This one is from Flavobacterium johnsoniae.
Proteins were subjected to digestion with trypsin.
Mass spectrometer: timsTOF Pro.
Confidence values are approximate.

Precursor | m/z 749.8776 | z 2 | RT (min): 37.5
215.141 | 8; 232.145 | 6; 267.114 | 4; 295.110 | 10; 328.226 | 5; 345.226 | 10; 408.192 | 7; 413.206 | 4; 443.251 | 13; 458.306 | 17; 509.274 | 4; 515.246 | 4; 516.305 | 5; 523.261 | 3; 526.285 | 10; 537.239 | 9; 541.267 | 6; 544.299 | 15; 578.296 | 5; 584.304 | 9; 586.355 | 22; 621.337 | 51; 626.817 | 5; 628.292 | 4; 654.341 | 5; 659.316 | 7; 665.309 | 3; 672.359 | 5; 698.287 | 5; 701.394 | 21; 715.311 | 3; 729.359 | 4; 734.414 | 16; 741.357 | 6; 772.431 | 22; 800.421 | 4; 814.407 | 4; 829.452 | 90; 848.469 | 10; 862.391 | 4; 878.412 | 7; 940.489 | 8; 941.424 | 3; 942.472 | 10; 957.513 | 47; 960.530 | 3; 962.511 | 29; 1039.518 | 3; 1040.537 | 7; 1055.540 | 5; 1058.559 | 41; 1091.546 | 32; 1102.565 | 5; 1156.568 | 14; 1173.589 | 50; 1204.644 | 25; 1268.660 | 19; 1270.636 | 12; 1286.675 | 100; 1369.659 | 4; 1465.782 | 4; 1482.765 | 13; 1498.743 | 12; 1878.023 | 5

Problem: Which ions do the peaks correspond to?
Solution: {"621.337": "y5", "734.414": "y6 +L", "848.469": "y7 +N", "962.511": "y8 +N", "1091.546": "y9 +E", "1204.644": "y10 +L", "295.110": "b2 +YM", "408.192": "b3 +L", "537.239": "b4 +E", "878.412": "b7 +NNL", "267.114": "a2", "741.357": "prec-NH3++", "1498.743": "prec"}

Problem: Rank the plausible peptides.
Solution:
1. YMLENNLPYSVR: 99%

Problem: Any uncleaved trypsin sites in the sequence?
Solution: No site was missed.